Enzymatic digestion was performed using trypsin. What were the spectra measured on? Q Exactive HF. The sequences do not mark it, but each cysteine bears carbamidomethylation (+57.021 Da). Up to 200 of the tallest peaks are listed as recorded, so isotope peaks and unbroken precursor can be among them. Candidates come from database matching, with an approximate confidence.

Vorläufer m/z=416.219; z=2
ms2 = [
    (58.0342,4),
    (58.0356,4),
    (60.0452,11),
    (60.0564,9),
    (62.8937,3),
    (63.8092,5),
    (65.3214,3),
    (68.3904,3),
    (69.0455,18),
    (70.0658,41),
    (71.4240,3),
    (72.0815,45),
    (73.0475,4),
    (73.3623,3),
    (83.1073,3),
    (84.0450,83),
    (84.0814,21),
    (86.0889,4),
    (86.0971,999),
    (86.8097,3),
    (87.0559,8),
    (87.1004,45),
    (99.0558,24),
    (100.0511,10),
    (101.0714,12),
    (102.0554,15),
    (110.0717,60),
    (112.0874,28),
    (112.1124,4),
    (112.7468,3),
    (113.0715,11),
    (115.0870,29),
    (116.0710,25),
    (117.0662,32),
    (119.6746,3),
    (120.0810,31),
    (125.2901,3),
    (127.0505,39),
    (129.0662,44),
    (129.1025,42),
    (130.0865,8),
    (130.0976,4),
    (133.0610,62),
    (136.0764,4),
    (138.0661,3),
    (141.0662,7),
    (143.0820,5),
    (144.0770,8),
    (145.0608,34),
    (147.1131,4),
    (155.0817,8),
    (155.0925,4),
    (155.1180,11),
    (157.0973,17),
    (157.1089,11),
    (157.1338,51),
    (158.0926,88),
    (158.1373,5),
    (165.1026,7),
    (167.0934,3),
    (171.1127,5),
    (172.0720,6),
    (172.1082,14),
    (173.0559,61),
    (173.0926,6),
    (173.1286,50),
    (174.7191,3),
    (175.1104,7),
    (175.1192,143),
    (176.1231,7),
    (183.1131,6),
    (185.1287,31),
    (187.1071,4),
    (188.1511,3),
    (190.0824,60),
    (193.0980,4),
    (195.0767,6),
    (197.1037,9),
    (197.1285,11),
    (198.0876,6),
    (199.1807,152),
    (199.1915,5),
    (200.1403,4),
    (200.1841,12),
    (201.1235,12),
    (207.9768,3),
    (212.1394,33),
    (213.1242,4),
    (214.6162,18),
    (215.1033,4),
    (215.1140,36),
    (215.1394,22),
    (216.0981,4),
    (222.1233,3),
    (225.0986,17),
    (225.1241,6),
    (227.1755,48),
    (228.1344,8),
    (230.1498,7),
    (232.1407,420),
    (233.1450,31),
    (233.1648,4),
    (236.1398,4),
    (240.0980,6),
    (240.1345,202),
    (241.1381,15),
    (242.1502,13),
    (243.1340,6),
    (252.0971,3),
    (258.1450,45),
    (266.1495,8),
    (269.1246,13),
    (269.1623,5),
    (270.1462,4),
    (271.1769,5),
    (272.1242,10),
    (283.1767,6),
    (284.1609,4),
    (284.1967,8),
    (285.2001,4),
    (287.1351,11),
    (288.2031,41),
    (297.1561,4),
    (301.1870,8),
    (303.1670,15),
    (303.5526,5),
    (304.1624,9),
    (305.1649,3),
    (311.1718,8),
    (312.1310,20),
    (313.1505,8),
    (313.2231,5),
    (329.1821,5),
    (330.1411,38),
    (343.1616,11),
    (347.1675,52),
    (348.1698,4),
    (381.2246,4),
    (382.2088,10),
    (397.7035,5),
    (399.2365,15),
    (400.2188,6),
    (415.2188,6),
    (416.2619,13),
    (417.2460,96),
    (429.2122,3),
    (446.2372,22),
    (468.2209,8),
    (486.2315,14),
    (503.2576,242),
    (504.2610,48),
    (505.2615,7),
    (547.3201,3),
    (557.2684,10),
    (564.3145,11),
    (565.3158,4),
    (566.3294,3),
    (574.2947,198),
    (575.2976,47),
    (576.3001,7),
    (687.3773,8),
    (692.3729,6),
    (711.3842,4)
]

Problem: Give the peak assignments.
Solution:
y1 +R	175.1192
y2 +G	232.1407
y3 +D	347.1675
y4 +V	446.2372
y5 +G	503.2576
y6 +A	574.2947
y7 +L	687.3773
b2 +GS	145.0608
b3 +L	258.1450
b4 +A	329.1821
y1-H2O	157.1089
y1-NH3	158.0926
y2-NH3	215.1140
y3-NH3	330.1411
y4-NH3	429.2122
y4-H2O^2+	214.6162
y5-NH3	486.2315
y6-NH3	557.2684
b2-H2O	127.0505
b3-H2O	240.1345
b4-H2O	311.1718
a2	117.0662
a3	230.1498
a4	301.1870
internal-AG-CO	101.0714
internal-AG	129.0662
internal-GV-CO	129.1025
internal-GV	157.0973
internal-LA-CO	157.1338
internal-DG	173.0559
internal-SL-CO	173.1286
internal-SL-H2O	183.1131
internal-LA	185.1287
internal-VD-CO	187.1071
internal-SL	201.1235
internal-VD	215.1033
internal-AGV	228.1344
internal-LAG	242.1502
internal-GVD	272.1242
internal-AGVD	343.1616
immonium S	60.0452
immonium V	72.0815
immonium L/I	86.0971
immonium R-NH3	112.0874
immonium L/I iso1	87.1004
internal-LA-CO iso1	158.1373
y1 iso1	176.1231
y2 iso1	233.1450
b3-H2O iso1	241.1381
y3 iso1	348.1698
y5 iso1	504.2610
y5 iso2	505.2615
y6 iso1	575.2976
y6 iso2	576.3001

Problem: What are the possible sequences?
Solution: GSLAGVDGR [near certain]

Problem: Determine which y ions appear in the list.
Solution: y1, y2, y3, y4, y5, y6 and y7.